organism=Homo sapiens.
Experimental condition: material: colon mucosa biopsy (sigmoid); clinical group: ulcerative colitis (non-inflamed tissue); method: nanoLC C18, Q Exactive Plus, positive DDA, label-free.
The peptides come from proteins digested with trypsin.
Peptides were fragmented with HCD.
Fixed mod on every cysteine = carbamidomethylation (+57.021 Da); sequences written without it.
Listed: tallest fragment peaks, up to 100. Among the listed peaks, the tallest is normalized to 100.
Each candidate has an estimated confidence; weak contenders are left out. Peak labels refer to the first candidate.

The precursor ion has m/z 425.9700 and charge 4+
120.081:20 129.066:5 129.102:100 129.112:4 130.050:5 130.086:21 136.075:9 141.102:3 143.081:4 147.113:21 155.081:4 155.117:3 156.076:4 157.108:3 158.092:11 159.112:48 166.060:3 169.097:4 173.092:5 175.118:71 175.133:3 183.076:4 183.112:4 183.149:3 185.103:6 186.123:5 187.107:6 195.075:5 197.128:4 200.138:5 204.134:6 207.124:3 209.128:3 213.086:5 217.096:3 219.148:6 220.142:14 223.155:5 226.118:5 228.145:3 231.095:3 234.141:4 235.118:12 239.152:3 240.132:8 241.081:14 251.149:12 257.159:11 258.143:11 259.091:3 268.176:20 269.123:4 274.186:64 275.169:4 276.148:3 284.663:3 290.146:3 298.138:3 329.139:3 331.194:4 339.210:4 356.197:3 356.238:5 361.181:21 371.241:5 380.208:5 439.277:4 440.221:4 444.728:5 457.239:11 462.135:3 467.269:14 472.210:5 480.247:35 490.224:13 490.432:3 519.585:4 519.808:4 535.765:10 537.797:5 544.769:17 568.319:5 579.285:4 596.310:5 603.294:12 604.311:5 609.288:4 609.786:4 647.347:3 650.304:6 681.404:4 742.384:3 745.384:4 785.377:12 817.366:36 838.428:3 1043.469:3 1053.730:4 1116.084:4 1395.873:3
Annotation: 175.118 [y1+ +R], 290.146 [y2+ +D], 361.181 [y3+ +A], 490.224 [y4+ +E], 380.208 [y6++ +RL], 444.728 [y7++ +E], 480.247 [y8++ +A], 544.769 [y9++ +E], 609.288 [y10++ +E], 356.238 [b3+ +KRA], 742.384 [b6+ +QEE], 157.108 [y1-H2O+], 158.092 [y1-NH3+], 472.210 [y4-H2O+], 535.765 [y9-H2O++], 268.176 [b2-NH3+], 339.210 [b3-NH3+], 467.269 [b4-NH3+], 234.141 [b4-NH3++], 596.310 [b5-NH3+], 129.112 [Imm-R], 609.786 [y10++ isotope]
Top hit: KRAQEEAERLEADR
Chance of being right: 99%
Other candidates: none close
Calculated monoisotopic mass: 1699.8602 Da | Error: -5.4 ppm | Protein: Ezrin (EZR, P15311) | Position in protein: 380-393 | Precursor neutral mass: 1699.851 Da